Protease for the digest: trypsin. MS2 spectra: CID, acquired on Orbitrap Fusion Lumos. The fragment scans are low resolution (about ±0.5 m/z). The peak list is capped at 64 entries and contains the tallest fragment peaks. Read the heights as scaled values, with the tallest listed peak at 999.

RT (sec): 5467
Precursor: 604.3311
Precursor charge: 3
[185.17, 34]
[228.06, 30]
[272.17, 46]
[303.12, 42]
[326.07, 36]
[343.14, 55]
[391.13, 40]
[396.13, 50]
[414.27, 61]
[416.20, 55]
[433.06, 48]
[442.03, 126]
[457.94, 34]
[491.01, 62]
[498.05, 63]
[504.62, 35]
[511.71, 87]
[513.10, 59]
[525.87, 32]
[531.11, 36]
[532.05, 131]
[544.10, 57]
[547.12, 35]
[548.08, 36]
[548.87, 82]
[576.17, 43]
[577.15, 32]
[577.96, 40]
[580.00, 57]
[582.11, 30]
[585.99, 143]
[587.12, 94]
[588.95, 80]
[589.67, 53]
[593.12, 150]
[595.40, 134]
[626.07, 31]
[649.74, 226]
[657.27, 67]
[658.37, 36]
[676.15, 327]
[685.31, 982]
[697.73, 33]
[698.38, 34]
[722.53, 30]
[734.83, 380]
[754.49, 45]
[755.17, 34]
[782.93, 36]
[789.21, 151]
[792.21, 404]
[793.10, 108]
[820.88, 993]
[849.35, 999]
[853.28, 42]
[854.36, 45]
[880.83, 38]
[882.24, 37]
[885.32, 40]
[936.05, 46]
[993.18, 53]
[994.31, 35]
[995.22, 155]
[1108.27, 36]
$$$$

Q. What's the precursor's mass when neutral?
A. By the relation M = (m/z − 1.00728) × 3, M is 1809.971 Da.

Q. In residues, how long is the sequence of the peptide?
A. A total of 17 residues.

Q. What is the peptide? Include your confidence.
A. LGGDVALYHLDIQLGAR, firm

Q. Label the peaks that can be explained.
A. 849.35 (y16²⁺) | 820.88 (y15²⁺) | 685.31 (y12²⁺) | 792.21 (y14²⁺) | 734.83 (y13²⁺) | 676.15 (y12-H2O²⁺) | 649.74 (y11²⁺) | 789.21 (b8) | 593.12 (y10²⁺) | 442.03 (b5) | 511.71 (y9²⁺) | 657.27 (y6) | 513.10 (b6) | 544.10 (y5) | 343.14 (b4) | 416.20 (y4) | 303.12 (y3) | 885.32 (y8) | 658.37 (y6 isotope) | 698.38 (b13²⁺) | 626.07 (b7)

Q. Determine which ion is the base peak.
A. Assignment for m/z 849.35: y16²⁺, i.e. the last 16 residues (GGDVALYHLDIQLGAR), charge 2+.